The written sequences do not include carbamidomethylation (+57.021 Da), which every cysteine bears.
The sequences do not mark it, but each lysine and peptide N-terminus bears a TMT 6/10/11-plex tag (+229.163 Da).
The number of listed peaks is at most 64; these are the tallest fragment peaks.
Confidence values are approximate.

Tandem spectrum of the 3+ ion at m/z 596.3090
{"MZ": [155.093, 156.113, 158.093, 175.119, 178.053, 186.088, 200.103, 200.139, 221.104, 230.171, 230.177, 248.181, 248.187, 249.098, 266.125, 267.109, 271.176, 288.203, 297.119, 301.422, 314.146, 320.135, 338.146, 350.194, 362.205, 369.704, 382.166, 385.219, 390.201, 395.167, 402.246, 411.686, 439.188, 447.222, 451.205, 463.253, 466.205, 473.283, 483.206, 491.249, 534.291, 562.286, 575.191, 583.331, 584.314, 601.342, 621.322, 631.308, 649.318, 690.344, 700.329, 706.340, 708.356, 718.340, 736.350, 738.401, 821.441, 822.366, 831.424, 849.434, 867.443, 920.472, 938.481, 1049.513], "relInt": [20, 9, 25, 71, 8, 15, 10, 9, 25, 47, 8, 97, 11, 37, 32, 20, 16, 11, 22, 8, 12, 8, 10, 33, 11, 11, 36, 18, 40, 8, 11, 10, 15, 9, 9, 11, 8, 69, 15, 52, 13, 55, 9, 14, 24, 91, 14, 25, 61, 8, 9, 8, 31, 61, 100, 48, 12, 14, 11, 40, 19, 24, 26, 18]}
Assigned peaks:
- y1+, 175.119
- y2+, 288.203
- y3+, 402.246
- y4+, 473.283
- y5+, 601.342
- y6+, 738.401
- y6++, 369.704
- y7+, 867.443
- y8+, 938.481
- b1+, 390.201
- b2+, 491.249
- b3+, 562.286
- b4+, 649.318
- b5+, 736.350
- b6+, 849.434
- b7+, 920.472
- b8+, 1049.513
- y1-NH3+, 158.093
- y2-NH3+, 271.176
- y3-NH3+, 385.219
- y5-NH3+, 584.314
- b4-H2O+, 631.308
- b5-H2O+, 718.340
- b6-H2O+, 831.424
- a1+, 362.205
- a2+, 463.253
- a3+, 534.291
- a4+, 621.322
- a5+, 708.356
- a6+, 821.441
- AN internal, 186.088
- QA internal, 200.103
- EH-H2O internal, 249.098
- HQ internal, 266.125
- EH internal, 267.109
- QAN internal, 314.146
- AEH-H2O internal, 320.135
- AEH internal, 338.146
- EHQ internal, 395.167
- HQAN internal, 451.205
- AEHQ internal, 466.205
- intact tag, 230.171
Peptide: CTASSLAEHQANLR
P(correct): 99%
Modified residues: only the fixed ones
Monoisotopic mass: 1785.8995 Da
Matched intensity: 76%
Backbone bonds with an ion: 13 of 13
Source protein: Ras/Rap GTPase-activating protein SynGAP (Syngap1, F6SEU4)
Location: 531-544
Order not shown by the fragments: none

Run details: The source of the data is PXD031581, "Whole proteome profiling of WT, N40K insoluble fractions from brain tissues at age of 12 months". Source organism: Mus musculus. Sample conditions: run type: fraction series; material: hippocampus; time: 12 months of age; extract: RIPA-insoluble fraction (8 M urea, 2% SDS); tmt mix: wild type and N40K transgenic; fraction: 34. Protein cleavage by trypsin. Mass spectrometer Q Exactive HF, fragmentation HCD.